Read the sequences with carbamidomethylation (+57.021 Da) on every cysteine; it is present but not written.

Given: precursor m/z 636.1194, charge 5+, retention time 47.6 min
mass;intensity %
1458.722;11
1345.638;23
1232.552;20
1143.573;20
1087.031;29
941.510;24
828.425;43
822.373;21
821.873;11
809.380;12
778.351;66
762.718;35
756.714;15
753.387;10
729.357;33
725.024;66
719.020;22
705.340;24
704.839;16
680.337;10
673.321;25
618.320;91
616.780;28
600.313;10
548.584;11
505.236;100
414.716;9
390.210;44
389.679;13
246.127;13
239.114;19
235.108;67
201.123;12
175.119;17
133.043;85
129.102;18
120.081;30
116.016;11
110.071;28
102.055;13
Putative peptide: HTTIFEVLPEKADRDQYELLCLDNTR (strong)
Mods: only the fixed ones
Elemental formula: C138H218N38O46S
Calculated monoisotopic mass: 3175.5608 Da
Precursor error: -0.1 ppm
Share of listed intensity explained: 67%
Backbone bonds with an ion: 12 of 25
From protein: Serotransferrin (Tf, Q921I1)
Position in protein: 226-251
Organism: Mus musculus
Marked peaks: y4 = 505.236, y5 = 618.320, imm. C(cam) = 133.043, b18^3+ = 725.024, y6 = 778.351, y3 = 390.210, b7 = 828.425, b19^3+ = 762.718, b6 = 729.357, imm. F = 120.081, b18^2+ = 1087.031, imm. H = 110.071, b8 = 941.510, b19^2+ = 1143.573, b2 = 239.114, y1 = 175.119, y6^2+ = 389.679, imm. E = 102.055, b5 = 600.313, b7^2+ = 414.716

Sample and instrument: The sample derives from Mus musculus. Sample details: material: blood plasma. Protein digestion was performed with trypsin. Fragmentation was done with HCD.